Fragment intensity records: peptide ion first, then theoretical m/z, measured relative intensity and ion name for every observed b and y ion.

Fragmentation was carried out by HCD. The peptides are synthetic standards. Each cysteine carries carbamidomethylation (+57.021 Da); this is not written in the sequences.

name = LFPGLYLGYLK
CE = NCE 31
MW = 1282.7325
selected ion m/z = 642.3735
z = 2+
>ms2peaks
147.113, Intensität 6 y1
260.197, Intensität 5 y2
261.160, Intensität 9 b2
378.718, Intensität 1 y6^2
415.234, Intensität 1 b4
423.260, Intensität 2 y3
435.260, Intensität 1 y7^2
480.282, Intensität 11 y4
512.297, Intensität 100 y9^2
528.318, Intensität 1 b5
585.832, Intensität 3 y10^2
593.366, Intensität 10 y5
691.381, Intensität 1 b6
756.429, Intensität 17 y6
869.513, Intensität 10 y7
926.535, Intensität 29 y8
1023.587, Intensität 41 y9
1170.656, Intensität 1 y10
END

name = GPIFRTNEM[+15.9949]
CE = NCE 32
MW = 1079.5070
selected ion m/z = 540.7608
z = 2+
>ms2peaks
155.081, Intensität 93 b2
166.053, Intensität 63 y1
268.166, Intensität 16 b3
295.096, Intensität 5 y2
409.139, Intensität 2 y3
415.234, Intensität 3 b4
458.238, Intensität 3 b8^2
510.186, Intensität 2 y4
512.250, Intensität 11 y8^2
571.335, Intensität 13 b5
666.288, Intensität 25 y5
672.383, Intensität 5 b6
786.426, Intensität 24 b7
813.356, Intensität 100 y6
915.468, Intensität 38 b8
926.440, Intensität 51 y7
END

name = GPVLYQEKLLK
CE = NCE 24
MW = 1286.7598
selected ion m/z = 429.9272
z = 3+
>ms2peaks
147.113, Intensität 19 y1
155.081, Intensität 47 b2
254.150, Intensität 18 b3
260.197, Intensität 4 y2
461.274, Intensität 59 y7^2
517.816, Intensität 90 y8^2
567.350, Intensität 100 y9^2
630.419, Intensität 11 y5
758.477, Intensität 16 y6
921.540, Intensität 22 y7
END

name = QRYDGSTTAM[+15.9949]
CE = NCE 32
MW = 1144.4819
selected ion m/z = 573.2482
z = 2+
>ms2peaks
166.053, Intensität 100 y1
237.090, Intensität 33 y2
285.167, Intensität 4 b2
338.138, Intensität 5 y3
563.257, Intensität 19 b4
620.279, Intensität 5 b5
707.311, Intensität 5 b6
808.358, Intensität 8 b7
909.406, Intensität 16 b8
980.443, Intensität 21 b9
END

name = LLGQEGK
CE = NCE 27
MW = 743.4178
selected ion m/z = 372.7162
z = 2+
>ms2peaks
147.113, Intensität 30 y1
204.134, Intensität 13 y2
227.175, Intensität 13 b2
316.174, Intensität 2 y6^2
333.177, Intensität 11 y3
518.257, Intensität 100 y5
631.341, Intensität 42 y6
END

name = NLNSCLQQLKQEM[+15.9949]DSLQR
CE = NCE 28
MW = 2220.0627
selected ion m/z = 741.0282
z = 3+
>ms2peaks
175.119, Intensität 4 y1
228.134, Intensität 36 b2
303.178, Intensität 3 y2
342.177, Intensität 5 b3
416.262, Intensität 2 y3
429.209, Intensität 3 b4
503.294, Intensität 11 y4
511.732, Intensität 1 y8^2
575.780, Intensität 12 y9^2
589.240, Intensität 1 b5
600.314, Intensität 1 b10^2
618.321, Intensität 4 y5
632.322, Intensität 7 y10^2
696.351, Intensität 8 y11^2
760.380, Intensität 13 y12^2
765.356, Intensität 6 y6
816.922, Intensität 15 y13^2
830.383, Intensität 3 b7
894.399, Intensität 7 y7
896.938, Intensität 17 y14^2
940.454, Intensität 43 y15^2
958.441, Intensität 4 b8
997.475, Intensität 100 y16^2
1022.457, Intensität 9 y8
1054.017, Intensität 2 y17^2
1150.552, Intensität 4 y9
1199.620, Intensität 1 b10
1263.636, Intensität 2 y10
1391.695, Intensität 1 y11
END

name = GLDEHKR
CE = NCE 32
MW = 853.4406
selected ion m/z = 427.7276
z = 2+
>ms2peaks
171.113, Intensität 27 b2
175.119, Intensität 54 y1
285.161, Intensität 7 y4^2
286.140, Intensität 14 b3
303.214, Intensität 23 y2
342.675, Intensität 31 y5^2
399.217, Intensität 14 y6^2
440.273, Intensität 33 y3
569.315, Intensität 38 y4
684.342, Intensität 100 y5
END

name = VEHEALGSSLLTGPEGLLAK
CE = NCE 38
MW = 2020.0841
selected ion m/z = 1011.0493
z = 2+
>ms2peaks
147.113, Intensität 19 y1
218.150, Intensität 29 y2
229.118, Intensität 2 b2
331.234, Intensität 27 y3
366.177, Intensität 100 b3
444.318, Intensität 9 y4
495.220, Intensität 75 b4
501.340, Intensität 29 y5
512.259, Intensität 1 b10^2
566.257, Intensität 80 b5
630.382, Intensität 2 y6
679.341, Intensität 35 b6
727.435, Intensität 36 y7
736.362, Intensität 16 b7
784.456, Intensität 50 y8
823.394, Intensität 9 b8
885.504, Intensität 35 y9
896.994, Intensität 4 y18^2
910.427, Intensität 8 b9
998.588, Intensität 18 y10
1023.511, Intensität 9 b10
1111.672, Intensität 6 y11
1136.595, Intensität 8 b11
1198.704, Intensität 8 y12
1237.642, Intensität 4 b12
1285.736, Intensität 5 y13
1294.664, Intensität 4 b13
1342.758, Intensität 20 y14
1455.842, Intensität 8 y15
1526.879, Intensität 8 y16
1655.921, Intensität 2 y17
END